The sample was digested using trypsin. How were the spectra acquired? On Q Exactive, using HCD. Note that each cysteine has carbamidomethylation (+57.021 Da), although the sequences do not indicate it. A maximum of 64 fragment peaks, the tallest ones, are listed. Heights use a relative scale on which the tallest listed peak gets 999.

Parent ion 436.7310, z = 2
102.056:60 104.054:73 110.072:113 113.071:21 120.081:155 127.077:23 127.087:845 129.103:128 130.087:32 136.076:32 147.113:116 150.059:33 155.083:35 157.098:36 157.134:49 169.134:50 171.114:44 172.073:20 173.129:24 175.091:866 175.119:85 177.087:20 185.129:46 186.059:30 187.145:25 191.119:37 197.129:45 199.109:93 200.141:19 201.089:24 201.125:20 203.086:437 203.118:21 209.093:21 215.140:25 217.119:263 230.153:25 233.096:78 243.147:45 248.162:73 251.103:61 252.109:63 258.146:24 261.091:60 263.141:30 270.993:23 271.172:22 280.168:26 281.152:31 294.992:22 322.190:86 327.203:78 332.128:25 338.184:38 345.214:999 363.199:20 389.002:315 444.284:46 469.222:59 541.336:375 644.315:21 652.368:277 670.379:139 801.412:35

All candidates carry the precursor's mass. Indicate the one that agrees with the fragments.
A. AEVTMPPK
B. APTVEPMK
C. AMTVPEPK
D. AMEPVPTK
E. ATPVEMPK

Result: D, AMEPVPTK. Count of matched b and y ions: 3 for A, 2 for B, 4 for C, 9 for D and 2 for E.

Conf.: 99%
Peak identities: 102.056 is imm. E | 104.054 is imm. M | 129.103 is y1-H2O | 130.087 is y1-NH3 | 147.113 is y1 | 169.134 is int(PV-CO) | 171.114 is int(PT-CO) | 175.091 is a2 | 197.129 is int(PV) | 199.109 is int(PT) | 203.086 is b2 | 230.153 is y2-H2O | 233.096 is int(ME-CO) | 248.162 is y2 | 261.091 is int(ME) | 271.172 is y5^2 | 327.203 is y3-H2O | 332.128 is b3 | 345.214 is y3 | 444.284 is y4 | 541.336 is y5 | 652.368 is y6-H2O | 670.379 is y6